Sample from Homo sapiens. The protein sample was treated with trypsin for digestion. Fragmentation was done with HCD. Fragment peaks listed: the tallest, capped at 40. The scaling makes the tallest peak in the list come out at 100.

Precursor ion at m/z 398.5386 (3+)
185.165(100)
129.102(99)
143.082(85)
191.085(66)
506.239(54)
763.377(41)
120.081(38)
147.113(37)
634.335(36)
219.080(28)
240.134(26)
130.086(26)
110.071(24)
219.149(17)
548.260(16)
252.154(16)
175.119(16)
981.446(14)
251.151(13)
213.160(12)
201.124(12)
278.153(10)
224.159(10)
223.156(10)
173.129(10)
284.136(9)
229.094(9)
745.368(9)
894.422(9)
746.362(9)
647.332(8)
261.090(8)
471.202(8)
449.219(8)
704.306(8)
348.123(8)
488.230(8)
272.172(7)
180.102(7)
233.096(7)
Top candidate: VISMEKGGNMK
Estimated confidence: 0.50
Other candidates: VISMQ(+0.98)KGGNMK (confidence 0.35)
The evidence is split between these peptides.
Observed mass: 1192.594 Da
Matched peaks, taking the likeliest candidate: 147.113: y1, 278.153: y2, 449.219: y4, 506.239: y5, 634.335: y6, 763.377: y7, 894.422: y8, 981.446: y9, 213.160: b2, 129.102: y1-H2O, 130.086: y1-NH3, 745.368: y7-H2O, 185.165: a2, 229.094: int. GGN, 348.123: int. SME